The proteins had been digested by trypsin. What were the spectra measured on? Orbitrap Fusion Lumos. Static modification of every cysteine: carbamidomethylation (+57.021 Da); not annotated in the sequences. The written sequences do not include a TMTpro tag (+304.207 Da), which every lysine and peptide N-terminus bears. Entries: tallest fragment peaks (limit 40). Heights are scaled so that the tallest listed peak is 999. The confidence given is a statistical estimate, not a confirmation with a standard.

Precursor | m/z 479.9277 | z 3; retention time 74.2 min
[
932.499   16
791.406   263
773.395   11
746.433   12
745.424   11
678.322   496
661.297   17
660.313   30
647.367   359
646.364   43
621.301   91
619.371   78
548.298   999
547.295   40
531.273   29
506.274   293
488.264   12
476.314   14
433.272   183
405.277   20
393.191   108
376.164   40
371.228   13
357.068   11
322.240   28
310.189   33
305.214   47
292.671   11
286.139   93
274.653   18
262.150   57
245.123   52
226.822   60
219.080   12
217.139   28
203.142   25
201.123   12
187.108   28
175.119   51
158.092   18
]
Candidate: QDVLGDLMSR 99%
Mods: only the fixed ones; Monoisotopic mass: 1436.7618 Da; Error: -0.4 ppm; Share of listed intensity explained: 90%; Bond coverage: 9 of 9
Annotated peaks: 175.119 = y1, 262.150 = y2, 393.191 = y3, 506.274 = y4, 621.301 = y5, 678.322 = y6, 791.406 = y7, 433.272 = b1, 548.298 = b2, 647.367 = b3, 932.499 = b6, 158.092 = y1-NH3, 245.123 = y2-NH3, 376.164 = y3-NH3, 488.264 = y4-H2O, 660.313 = y6-H2O, 661.297 = y6-NH3, 773.395 = y7-H2O, 531.273 = b2-NH3, 405.277 = a1, 619.371 = a3, 219.080 = int. MS, 286.139 = int. LGD, 305.214 = whole tag